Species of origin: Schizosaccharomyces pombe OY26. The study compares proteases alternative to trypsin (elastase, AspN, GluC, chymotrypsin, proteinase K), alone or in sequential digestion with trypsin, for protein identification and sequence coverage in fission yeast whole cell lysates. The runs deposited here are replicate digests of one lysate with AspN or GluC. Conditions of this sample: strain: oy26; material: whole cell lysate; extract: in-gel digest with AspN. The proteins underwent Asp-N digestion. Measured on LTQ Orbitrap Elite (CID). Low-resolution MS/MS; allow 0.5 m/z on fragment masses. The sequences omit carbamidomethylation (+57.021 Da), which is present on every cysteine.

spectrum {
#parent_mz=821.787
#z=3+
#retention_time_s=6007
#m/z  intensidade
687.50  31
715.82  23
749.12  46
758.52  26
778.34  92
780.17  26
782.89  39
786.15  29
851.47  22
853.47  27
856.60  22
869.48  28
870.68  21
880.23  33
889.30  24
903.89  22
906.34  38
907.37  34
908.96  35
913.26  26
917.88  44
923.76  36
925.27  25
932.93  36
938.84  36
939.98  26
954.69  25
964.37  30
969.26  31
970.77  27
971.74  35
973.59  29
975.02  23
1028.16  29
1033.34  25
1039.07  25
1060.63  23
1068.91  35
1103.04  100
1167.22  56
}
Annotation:
y6	687.50
y19^2+	969.26
y20^2+ +Q	1033.34
y21^2+ +A	1068.91
b15^2+	715.82
b18^2+ +FSI	889.30
b19^2+ +S	932.93
b22^2+ +VLQ	1103.04
b23^3+ +K	778.34
b9-NH3	853.47
b16-H2O^2+	780.17
y17^2+ or y8-H2O	869.48
Candidate sequences:
  DVLAQAQSGTGKTATFSISVLQKI (confidence 90%)
Elemental formula: C108H183N29O36
Theoretical neutral mass: 2462.3381 Da
Protein match: ATP-dependent RNA helicase eIF4A (tif1, P47943)
Organism: Schizosaccharomyces pombe
Measured neutral mass: 2462.339 Da
Stretches of unproven order: D1-L3, A6-T15, F16-I18, V20-Q22